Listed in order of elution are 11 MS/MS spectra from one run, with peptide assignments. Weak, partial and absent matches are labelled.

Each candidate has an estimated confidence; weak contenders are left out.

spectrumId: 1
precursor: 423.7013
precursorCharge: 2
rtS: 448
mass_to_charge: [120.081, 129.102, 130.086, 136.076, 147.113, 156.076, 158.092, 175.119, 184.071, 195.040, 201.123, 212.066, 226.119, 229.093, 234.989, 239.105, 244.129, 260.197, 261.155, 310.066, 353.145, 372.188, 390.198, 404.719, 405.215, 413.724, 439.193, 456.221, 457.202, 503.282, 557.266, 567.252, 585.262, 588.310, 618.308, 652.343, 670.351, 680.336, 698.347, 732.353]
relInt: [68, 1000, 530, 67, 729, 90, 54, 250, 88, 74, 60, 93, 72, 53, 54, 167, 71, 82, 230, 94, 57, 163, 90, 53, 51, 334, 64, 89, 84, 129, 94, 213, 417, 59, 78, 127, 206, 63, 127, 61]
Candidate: NNDLENK (prob. 99%)
Formula: C33H55N11O15
Protein: Keratin, type I cytoskeletal 9 (KRT9, P35527)
Residues the ladder does not order: none
Fragment assignments: 129.102 [y1-H2O], 147.113 [y1], 130.086 [y1-NH3], 261.155 [y2], 372.188 [y3-H2O], 503.282 [y4], 212.066 [b2-NH3], 390.198 [y3], 457.202 [b4], 618.308 [y5], 244.129 [y2-NH3], 439.193 [b4-H2O], 732.353 [y6], 229.093 [b2]

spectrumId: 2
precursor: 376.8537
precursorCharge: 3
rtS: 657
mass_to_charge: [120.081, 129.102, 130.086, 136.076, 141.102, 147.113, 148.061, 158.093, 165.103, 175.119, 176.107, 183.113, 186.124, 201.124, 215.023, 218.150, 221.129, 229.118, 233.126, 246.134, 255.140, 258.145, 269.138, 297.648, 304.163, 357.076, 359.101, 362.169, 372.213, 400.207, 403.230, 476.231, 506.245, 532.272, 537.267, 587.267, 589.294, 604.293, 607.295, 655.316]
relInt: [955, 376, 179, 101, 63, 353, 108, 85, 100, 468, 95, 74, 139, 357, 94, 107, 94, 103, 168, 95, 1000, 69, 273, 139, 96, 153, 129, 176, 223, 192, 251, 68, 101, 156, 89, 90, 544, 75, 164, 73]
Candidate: NVM(+15.99)IDHQQK (prob. 55%)
Fragment assignments: 129.102 [y1-H2O], 147.113 [y1], 403.230 [y3], 130.086 [y1-NH3], 186.124 [a2], 655.316 [y5], 258.145 [y2-NH3]

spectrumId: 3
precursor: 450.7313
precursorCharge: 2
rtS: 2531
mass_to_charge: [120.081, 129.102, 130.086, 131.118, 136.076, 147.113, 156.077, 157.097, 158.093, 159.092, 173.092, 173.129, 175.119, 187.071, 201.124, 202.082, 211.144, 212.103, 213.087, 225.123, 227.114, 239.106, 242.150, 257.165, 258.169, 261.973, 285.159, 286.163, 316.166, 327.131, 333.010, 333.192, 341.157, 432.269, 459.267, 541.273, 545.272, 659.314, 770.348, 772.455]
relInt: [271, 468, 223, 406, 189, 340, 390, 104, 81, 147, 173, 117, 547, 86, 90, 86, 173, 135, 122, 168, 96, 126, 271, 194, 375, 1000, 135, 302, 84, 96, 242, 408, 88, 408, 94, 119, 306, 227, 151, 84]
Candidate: LQNPDWK (prob. 98%)
Formula: C41H61N11O12
Protein: Importin-5 (IPO5, O00410)
Residues the ladder does not order: L1-Q2, P4-D5
Fragment assignments: 129.102 [y1-H2O], 333.192 [y2], 147.113 [y1], 545.272 [y4], 242.150 [b2], 659.314 [y5], 130.086 [y1-NH3], 225.123 [b2-NH3], 770.348 [y6-NH3], 159.092 [immonium W], 327.131 [NPD internal], 316.166 [y2-NH3]

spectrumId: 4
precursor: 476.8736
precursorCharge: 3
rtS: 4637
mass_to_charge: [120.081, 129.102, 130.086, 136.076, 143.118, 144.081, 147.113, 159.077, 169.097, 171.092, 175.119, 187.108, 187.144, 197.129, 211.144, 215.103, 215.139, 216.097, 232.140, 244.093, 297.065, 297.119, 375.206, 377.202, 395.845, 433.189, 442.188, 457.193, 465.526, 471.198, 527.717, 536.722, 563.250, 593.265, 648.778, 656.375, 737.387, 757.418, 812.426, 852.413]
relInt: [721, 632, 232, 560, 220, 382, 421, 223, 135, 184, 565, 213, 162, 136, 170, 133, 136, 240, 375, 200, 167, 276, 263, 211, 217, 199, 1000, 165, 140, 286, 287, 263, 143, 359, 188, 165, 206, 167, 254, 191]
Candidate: unknown

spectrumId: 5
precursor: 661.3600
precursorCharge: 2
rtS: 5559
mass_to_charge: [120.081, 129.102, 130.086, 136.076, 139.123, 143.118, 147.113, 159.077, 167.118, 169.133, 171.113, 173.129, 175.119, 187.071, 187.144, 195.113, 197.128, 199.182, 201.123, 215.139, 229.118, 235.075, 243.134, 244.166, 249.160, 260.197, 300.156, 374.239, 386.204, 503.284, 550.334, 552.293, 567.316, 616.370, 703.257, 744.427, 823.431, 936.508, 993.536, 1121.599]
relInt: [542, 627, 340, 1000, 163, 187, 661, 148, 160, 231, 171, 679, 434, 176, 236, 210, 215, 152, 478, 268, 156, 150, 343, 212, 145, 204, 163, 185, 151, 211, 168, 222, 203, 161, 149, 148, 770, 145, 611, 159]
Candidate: SLQGIGTDVYLR (prob. 99%)
Formula: C58H96N16O19
Protein: Branched-chain alpha-ketoacid dehydrogenase kinase (BCKDK, O14874)
Residues the ladder does not order: S1-L2, G6-D8, V9-L11
Fragment assignments: 136.076 [immonium Y], 823.431 [y7], 173.129 [a2], 993.536 [y9], 201.123 [b2], 175.119 [y1], 552.293 [y10-H2O++], 143.118 [GI-CO internal], 171.113 [GI internal], 550.334 [y4], 1121.599 [y10], 386.204 [b4], 159.077 [GT internal], 936.508 [y8]

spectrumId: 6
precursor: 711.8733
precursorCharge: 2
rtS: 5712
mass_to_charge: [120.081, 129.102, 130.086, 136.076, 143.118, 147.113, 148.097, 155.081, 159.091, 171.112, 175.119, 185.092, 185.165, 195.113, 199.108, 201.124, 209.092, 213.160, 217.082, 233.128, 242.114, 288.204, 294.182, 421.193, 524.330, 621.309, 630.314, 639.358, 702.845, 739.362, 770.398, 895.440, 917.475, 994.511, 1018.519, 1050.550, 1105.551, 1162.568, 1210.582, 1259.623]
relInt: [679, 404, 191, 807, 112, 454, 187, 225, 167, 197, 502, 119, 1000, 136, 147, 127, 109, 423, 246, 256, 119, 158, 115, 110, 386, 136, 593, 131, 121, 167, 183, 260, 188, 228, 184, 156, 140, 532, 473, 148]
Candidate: LVSEVEETEIFK (prob. 85%)
Formula: C64H103N13O23
Protein: Exportin-1 (XPO1, O14980)
Residues the ladder does not order: L1-V2, S3-E4, E6-I10
Fragment assignments: 185.165 [a2], 120.081 [immonium F], 1210.582 [y10], 147.113 [y1], 213.160 [b2], 129.102 [y1-H2O], 895.440 [y7], 994.511 [y8], 130.086 [y1-NH3], 1105.551 [y9-H2O], 294.182 [y2]

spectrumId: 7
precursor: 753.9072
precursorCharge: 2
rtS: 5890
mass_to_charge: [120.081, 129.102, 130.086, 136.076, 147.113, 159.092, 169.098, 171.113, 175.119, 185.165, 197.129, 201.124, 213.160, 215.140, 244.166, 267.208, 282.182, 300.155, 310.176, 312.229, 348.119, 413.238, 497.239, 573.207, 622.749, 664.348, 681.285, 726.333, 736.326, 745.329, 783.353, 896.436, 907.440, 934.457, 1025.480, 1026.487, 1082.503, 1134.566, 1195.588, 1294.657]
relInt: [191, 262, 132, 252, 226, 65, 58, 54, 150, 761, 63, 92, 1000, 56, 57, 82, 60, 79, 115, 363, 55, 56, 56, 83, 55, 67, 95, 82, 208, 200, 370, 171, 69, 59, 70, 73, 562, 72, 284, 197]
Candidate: IVVLGEIGGTEEYK (prob. 99%)
Formula: C68H111N15O23
Protein: ATP-citrate synthase (ACLY, P53396)
Residues the ladder does not order: I1-V2, G9-E12
Fragment assignments: 213.160 [b2], 185.165 [a2], 1082.503 [y10], 783.353 [y7], 312.229 [b3], 1195.588 [y11], 129.102 [y1-H2O], 136.076 [immonium Y], 147.113 [y1], 1294.657 [y12], 896.436 [y8], 130.086 [y1-NH3], 310.176 [y2], 726.333 [y6], 300.155 [LGE internal], 1026.487 [y9 isotope], 1025.480 [y9], 413.238 [LGEI internal], 171.113 [LG internal]

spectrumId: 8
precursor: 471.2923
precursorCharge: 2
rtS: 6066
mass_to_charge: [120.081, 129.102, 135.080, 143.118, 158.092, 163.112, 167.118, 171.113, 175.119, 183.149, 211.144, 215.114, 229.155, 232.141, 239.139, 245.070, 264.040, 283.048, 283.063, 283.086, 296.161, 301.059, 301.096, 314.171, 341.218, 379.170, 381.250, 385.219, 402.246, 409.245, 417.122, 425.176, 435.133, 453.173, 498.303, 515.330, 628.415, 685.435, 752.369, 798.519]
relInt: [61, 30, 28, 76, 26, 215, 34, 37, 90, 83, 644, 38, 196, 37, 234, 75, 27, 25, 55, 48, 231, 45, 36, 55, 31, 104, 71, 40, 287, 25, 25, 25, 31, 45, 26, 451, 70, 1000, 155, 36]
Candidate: (+42.01)-TLGILGLGR (prob. 85%)
Formula: C42H76N12O12
Residues the ladder does not order: G6-L7
Fragment assignments: 685.435 [y7], 515.330 [y5], 402.246 [y4], 239.139 [b2-H2O], 296.161 [b3-H2O], 229.155 [a2], 175.119 [y1], 143.118 [LG-CO internal], 628.415 [y6], 314.171 [b3], 385.219 [y4-NH3], 215.114 [y2-NH3], 232.141 [y2], 171.113 [LG internal], 798.519 [y8], 341.218 [GILG internal], 158.092 [y1-NH3], 498.303 [y5-NH3], 409.245 [b4-H2O]

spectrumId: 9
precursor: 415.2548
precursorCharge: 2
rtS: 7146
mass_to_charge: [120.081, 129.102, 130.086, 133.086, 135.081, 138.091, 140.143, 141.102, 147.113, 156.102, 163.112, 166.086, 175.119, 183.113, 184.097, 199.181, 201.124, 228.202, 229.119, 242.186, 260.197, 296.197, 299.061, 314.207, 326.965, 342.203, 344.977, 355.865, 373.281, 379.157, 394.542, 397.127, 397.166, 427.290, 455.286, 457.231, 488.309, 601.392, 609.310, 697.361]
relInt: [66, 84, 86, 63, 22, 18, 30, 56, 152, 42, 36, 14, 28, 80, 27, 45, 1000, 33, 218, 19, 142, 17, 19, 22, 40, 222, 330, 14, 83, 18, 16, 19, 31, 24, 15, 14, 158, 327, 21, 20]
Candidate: DLLDLIK (prob. 75%); alternatively EVIDLLK (prob. 5%)
Fragment assignments under the best match: 201.124 [a2], 601.392 [y5], 342.203 [b3], 229.119 [b2], 488.309 [y4], 147.113 [y1], 260.197 [y2], 130.086 [y1-NH3], 129.102 [y1-H2O], 373.281 [y3], 314.207 [a3], 242.186 [y2-H2O], 455.286 [LLDL internal], 457.231 [b4]

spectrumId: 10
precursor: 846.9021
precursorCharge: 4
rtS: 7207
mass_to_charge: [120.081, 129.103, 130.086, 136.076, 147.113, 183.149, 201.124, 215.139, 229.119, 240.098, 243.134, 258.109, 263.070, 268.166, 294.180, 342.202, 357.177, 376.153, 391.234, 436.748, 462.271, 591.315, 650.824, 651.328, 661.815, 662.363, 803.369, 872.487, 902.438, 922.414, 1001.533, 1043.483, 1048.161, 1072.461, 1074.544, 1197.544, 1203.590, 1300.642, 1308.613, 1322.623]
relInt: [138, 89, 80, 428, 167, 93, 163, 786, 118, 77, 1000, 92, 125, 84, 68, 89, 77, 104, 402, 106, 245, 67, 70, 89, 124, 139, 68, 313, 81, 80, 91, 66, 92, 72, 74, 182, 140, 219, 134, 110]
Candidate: IEVEQALAHPYLEQYYDPSDEPIAEAPFK + a sodium ion in place of a proton (+21.982 Da) (site open) (prob. 40%)
Fragment assignments: 243.134 [b2], 215.139 [a2], 136.076 [immonium Y], 391.234 [y3], 872.487 [y8], 462.271 [y4], 1300.642 [y12], 1197.544 [y20++], 147.113 [y1], 201.124 [EV-CO internal], 1203.590 [y11], 120.081 [immonium F], 229.119 [EV internal], 436.748 [y8++], 376.153 [YDP internal], 258.109 [EQ internal], 1048.161 [y27+++], 1001.533 [y9], 651.328 [y12++ isotope], 129.103 [y1-H2O], 342.202 [b3], 130.086 [y1-NH3], 240.098 [EQ-H2O internal], 357.177 [VEQ internal], 650.824 [y12++], 294.180 [y2], 591.315 [y5]

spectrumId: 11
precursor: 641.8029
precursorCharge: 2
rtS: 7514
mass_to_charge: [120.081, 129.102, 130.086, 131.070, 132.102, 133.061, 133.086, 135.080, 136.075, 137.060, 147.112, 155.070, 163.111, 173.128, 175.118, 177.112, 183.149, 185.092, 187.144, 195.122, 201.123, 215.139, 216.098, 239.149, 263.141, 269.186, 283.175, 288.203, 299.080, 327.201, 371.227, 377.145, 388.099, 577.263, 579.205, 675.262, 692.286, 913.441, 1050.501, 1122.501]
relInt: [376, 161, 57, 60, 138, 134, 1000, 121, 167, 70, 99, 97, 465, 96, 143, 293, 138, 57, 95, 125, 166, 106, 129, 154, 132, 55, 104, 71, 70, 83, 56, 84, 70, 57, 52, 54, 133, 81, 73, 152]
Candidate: LSDFNDITNML (prob. 90%)
Formula: C55H87N13O20S
Protein: DNA-dependent protein kinase catalytic subunit (PRKDC, P78527)
Residues the ladder does not order: L1-S2, D3-N5, I7-N9
Fragment assignments: 120.081 [immonium F], 201.123 [b2], 132.102 [y1], 692.286 [b6], 263.141 [y2], 173.128 [a2], 577.263 [b5], 675.262 [b6-NH3]

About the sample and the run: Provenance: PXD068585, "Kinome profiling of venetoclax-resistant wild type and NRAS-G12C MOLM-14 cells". The sample was taken from Homo sapiens. Sample conditions: strain: MOLM-14; material: cells; genotype: NRAS G12C; extract: multiplexed kinase inhibitor bead enrichment. Protein cleavage by trypsin. The instrument in this experiment was Q Exactive HF; ions were fragmented by HCD.